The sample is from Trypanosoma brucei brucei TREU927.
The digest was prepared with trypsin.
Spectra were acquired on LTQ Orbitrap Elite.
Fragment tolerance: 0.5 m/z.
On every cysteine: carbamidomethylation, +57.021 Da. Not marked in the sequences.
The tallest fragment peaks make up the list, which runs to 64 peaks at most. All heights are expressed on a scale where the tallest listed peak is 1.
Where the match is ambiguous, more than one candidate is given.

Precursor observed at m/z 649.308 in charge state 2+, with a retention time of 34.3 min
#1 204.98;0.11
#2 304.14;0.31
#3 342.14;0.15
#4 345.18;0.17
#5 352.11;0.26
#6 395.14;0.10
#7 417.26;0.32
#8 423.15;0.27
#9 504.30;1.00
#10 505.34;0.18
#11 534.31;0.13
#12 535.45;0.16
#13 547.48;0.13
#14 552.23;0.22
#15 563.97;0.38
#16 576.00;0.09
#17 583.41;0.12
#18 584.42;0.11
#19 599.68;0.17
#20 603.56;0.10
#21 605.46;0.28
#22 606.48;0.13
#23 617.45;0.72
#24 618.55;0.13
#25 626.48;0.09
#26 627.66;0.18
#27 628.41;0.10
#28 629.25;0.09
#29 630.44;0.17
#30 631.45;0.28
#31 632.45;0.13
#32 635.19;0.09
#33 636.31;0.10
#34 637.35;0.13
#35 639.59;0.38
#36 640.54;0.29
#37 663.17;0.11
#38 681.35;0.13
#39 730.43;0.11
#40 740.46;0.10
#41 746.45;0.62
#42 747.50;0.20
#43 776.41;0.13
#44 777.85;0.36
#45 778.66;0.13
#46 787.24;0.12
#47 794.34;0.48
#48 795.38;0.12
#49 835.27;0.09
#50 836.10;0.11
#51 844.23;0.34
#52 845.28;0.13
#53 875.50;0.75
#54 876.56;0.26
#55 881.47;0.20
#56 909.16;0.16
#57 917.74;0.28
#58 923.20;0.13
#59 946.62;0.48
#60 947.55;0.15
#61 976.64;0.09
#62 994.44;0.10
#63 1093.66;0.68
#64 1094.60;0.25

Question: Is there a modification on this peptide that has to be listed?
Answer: Yes. Modification list: oxidation on M2.

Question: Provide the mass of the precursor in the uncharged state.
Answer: (m/z − 1.00728) × 2 = 1296.601 Da.

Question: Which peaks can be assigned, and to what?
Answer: 204.98 b2 | 304.14 y2 | 352.11 b3 | 395.14 a4 | 417.26 y3 | 423.15 b4 | 504.30 y4 | 505.34 y4 M+1 | 534.31 b5-H2O | 547.48 y9++ | 552.23 b5 | 617.45 y5 | 618.55 y5 M+1 | 681.35 b6 | 746.45 y6 | 747.50 y6 M+1 | 776.41 b7-H2O | 794.34 b7 | 795.38 b7 M+1 | 875.50 y7 | 876.56 y7 M+1 | 881.47 b8 | 946.62 y8 | 947.55 y8 M+1 | 994.44 b9 | 1093.66 y9 | 1094.60 y9 M+1

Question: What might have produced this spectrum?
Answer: GM[Oxidation]FAEELSIER
Estimated confidence: 99%

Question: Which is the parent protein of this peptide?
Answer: Uncharacterized protein (Tb10.6k15.1920, Q38AB0), residues 62 to 72.

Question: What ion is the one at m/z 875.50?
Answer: m/z 875.50 is due to y7, that is, the last 7 residues (EELSIER), charge 1+.

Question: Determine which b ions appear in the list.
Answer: b2, b3, b4, b5, b6, b7, b8 and b9.